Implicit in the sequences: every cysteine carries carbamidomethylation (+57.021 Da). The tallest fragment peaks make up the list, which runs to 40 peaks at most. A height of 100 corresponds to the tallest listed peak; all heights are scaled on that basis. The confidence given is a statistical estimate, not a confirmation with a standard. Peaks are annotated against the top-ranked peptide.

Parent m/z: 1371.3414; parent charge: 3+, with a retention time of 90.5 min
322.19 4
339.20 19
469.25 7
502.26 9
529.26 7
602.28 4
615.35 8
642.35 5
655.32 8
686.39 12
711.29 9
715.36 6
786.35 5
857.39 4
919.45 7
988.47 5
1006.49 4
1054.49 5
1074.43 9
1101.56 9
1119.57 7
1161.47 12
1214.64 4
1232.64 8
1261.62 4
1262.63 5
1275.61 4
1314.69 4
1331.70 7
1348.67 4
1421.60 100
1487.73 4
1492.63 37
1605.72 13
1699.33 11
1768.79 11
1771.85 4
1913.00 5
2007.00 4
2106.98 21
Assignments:
322.19  y2
339.20  int(PLQ)
469.25  y3
502.26  int(PLQY)
529.26  b6
615.35  int(PLQYL)
642.35  b7
655.32  y5
686.39  int(PLQYLA)
711.29  y12^2+
786.35  y6
857.39  y7
919.45  b9
988.47  b10-H2O
1006.49  b10
1074.43  y9
1101.56  b11-H2O
1119.57  b11
1161.47  y10
1214.64  b12-H2O
1232.64  b12
1314.69  b13-NH3
1331.70  b13
1421.60  y12
1492.63  y13
1605.72  y14
1768.79  y15
2106.98  y18
Leading candidate: LTDAGAINYSIIVSATASDAAPLQYLAPYSGCAMGEFFR - 90%
PTMs: only the fixed ones | Chemical formula: C184H279N45O58S2 | Calculated mass: 4110.9707 Da | Matched intensity: 85% | Backbone bonds with an ion: 19 of 38 | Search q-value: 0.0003 | Source protein: ATP synthase subunit alpha (100118763, A0A7M6UW39) | Residues whose order the peaks leave open: L1-A6, N8-Y9, S14-A21, P22-Q24, P28-Y29, G31-C32, G35-E36, F38-R39

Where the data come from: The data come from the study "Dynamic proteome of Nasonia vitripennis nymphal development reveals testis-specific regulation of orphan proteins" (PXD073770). Source species: Nasonia vitripennis. Digestion: trypsin. Spectra were acquired on Q Exactive HF.